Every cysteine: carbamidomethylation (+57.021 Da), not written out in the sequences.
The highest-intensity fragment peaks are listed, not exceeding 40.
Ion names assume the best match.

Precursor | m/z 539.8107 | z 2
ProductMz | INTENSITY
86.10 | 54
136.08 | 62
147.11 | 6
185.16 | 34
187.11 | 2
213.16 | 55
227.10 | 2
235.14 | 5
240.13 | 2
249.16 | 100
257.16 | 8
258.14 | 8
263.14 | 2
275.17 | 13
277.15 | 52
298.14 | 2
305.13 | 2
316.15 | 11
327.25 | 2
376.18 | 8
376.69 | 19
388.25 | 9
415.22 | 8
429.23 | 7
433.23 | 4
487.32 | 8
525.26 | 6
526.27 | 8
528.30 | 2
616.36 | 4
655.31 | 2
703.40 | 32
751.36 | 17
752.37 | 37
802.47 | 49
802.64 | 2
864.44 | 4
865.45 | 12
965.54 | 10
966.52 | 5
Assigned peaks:
m/z 147.11: y1 +K
m/z 275.17: y2 +Q
m/z 388.25: y3 +I
m/z 487.32: y4 +V
m/z 616.36: y5 +E
m/z 703.40: y6 +S
m/z 802.47: y7 +V
m/z 965.54: y8 +Y
m/z 277.15: b2 +LY
m/z 257.16: y2-H2O
m/z 258.14: y2-NH3
m/z 249.16: a2
m/z 185.16: internal VI-CO
m/z 187.11: internal VS
m/z 213.16: internal VI
m/z 235.14: internal YV-CO
m/z 263.14: internal YV
m/z 298.14: internal VSE-H2O
m/z 316.15: internal VSE
m/z 415.22: internal VSEV
m/z 429.23: internal SEVI
m/z 86.10: Imm-L/I
m/z 136.08: Imm-Y
Peptide call: LYVSEVIQK
Confidence: 99%
Other candidates: -
Modifications: none
Elemental formula: C50H83N11O15
Calculated mass: 1077.6070 Da
Precursor mass error: -0.2 ppm
Bond coverage: 8 of 8
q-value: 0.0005
Taxon: Psylliodes chrysocephalus
Observed mass: 1077.607 Da

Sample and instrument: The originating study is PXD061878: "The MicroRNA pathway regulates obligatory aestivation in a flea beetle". organism=Psylliodes chrysocephalus. Experimental condition: material: whole body, adult females (pool of 4). Proteolytic enzyme: trypsin. Spectra were acquired by HCD fragmentation; the instrument was Q Exactive.